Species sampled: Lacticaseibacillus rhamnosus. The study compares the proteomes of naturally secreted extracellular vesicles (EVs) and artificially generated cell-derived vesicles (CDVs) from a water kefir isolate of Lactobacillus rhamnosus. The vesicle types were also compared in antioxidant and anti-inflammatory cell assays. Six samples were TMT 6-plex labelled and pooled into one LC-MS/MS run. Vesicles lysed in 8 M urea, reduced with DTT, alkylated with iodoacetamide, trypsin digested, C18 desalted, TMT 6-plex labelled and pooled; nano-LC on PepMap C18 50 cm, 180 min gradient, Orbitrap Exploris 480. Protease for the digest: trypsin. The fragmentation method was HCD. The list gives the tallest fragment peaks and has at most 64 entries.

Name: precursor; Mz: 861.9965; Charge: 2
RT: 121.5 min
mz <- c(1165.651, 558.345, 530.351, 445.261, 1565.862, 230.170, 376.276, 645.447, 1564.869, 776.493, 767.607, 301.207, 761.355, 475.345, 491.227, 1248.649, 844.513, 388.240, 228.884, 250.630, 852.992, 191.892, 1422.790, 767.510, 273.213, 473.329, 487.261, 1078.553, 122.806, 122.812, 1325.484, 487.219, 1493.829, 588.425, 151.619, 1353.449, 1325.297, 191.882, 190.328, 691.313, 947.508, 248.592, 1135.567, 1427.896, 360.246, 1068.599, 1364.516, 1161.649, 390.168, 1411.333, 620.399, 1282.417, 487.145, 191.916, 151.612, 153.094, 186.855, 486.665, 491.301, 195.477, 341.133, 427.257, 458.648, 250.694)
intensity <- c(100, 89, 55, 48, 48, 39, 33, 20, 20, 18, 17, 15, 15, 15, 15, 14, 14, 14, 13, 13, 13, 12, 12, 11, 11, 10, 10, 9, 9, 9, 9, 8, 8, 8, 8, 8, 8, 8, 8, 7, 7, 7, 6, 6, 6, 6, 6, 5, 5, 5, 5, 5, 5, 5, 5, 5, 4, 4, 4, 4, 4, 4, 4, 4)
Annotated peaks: y1 (376.28), y2 (475.35), y3 (588.43), y4 (645.45), y5 (776.49), y7 (1068.60), y8 (1165.65), y11 (1422.79), b1 (301.21), b2 (388.24), b3 (445.26), b4 (558.35), b7 (947.51), b8 (1078.55), b9 (1135.57), b10 (1248.65), a1 (273.21), a2 (360.25), a4 (530.35), precursor-H2O(2+) (852.99), internal PYE (390.17), internal PYEMGL (691.31), whole tag (230.17)
Proposed peptides:
#1 (tmt)-ASGIPYEMGLVK(tmt) (99%)
Modifications: a TMT 6/10/11-plex tag on the N-terminus and a TMT 6/10/11-plex tag on K12
Molecular formula: C73[13C]8H133N15[15N]2O21S
Error: -0.4 ppm
Explained intensity: 60%
Protein: Amidophosphoribosyltransferase (purF, A0A5R9D729)
Residues: 306-317
Taxon: Lacticaseibacillus rhamnosus
Neutral mass: 1721.978 Da